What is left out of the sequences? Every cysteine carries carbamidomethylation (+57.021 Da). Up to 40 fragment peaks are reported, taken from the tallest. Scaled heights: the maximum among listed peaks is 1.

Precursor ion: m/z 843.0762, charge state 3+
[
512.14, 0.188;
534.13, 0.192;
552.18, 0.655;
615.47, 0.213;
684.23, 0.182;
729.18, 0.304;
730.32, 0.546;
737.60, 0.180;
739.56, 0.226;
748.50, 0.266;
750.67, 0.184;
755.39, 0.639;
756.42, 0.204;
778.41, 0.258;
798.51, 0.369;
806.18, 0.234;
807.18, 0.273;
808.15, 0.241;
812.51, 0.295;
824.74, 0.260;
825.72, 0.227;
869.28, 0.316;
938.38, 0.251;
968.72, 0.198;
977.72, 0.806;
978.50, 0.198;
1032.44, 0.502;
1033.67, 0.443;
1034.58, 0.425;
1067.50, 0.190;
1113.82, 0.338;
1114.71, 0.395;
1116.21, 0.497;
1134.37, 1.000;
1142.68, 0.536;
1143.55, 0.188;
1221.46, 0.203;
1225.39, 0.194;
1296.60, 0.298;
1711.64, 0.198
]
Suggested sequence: AGATCIGVIEHDGTLYNPEGIDPK 0.90
Mods: only the fixed ones; Elemental formula: C109H171N29O38S; Explained intensity: 38%; Cleavages seen: 8 of 23; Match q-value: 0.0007; From protein: Glutamate dehydrogenase, mitochondrial (Gdh, P54385); Position in protein: 314-337; Residues the ladder does not order: A1-T4, C5-I6, G7-V8, I9-E10, H11-L15, P18-D22, P23-K24
Peak identities: y5-NH3 512.14; b8 730.32; b15-H2O++ 739.56; b15++ 748.50; y7 755.39; y7 iso1 756.42; y14++ 778.41; y8 869.28; y18-H2O++ 968.72; y18++ 977.72; y9 1032.44; y20++ 1113.82; b22++ 1142.68

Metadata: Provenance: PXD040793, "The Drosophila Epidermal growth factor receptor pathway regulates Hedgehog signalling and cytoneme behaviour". Sampled organism(s): Drosophila melanogaster. Experimental condition: material: whole larvae; genotype: act-Gal4, Gal80ts > UAS-Ihog-RFP; treatment: RFP-Trap pull-down of Ihog-RFP; time: 18 h transgene expression; extract: RFP-Trap immunoprecipitate. The digesting enzyme was trypsin. Recorded with CID fragmentation (instrument: LTQ Orbitrap Velos). Fragment masses are of low resolution, good to about 0.5 m/z.